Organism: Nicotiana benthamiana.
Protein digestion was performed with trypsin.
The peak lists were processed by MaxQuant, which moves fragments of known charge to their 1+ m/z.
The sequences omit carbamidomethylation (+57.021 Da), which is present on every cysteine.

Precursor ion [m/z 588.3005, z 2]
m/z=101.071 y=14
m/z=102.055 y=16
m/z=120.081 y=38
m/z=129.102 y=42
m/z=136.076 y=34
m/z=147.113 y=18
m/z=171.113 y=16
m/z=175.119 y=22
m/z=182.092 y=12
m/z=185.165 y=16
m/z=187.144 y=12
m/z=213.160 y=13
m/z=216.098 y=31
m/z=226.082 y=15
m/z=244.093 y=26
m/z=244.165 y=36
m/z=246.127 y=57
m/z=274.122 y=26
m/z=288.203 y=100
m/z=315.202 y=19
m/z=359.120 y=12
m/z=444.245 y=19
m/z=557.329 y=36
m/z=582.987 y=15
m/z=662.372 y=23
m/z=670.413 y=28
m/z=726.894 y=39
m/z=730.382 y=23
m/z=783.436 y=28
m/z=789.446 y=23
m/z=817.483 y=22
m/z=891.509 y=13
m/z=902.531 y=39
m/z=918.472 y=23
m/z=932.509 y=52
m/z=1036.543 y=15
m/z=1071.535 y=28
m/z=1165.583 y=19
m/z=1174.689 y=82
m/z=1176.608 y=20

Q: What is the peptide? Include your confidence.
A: NEDFLLEAPK (0.99)

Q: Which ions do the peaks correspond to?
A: {"102.055": "immonium E", "120.081": "immonium F", "129.102": "y1-H2O", "147.113": "y1", "216.098": "a2", "226.082": "b2-H2O", "244.093": "b2", "244.165": "y2", "315.202": "y3", "359.120": "b3", "444.245": "y4", "557.329": "y5", "670.413": "y6", "817.483": "y7", "932.509": "y8"}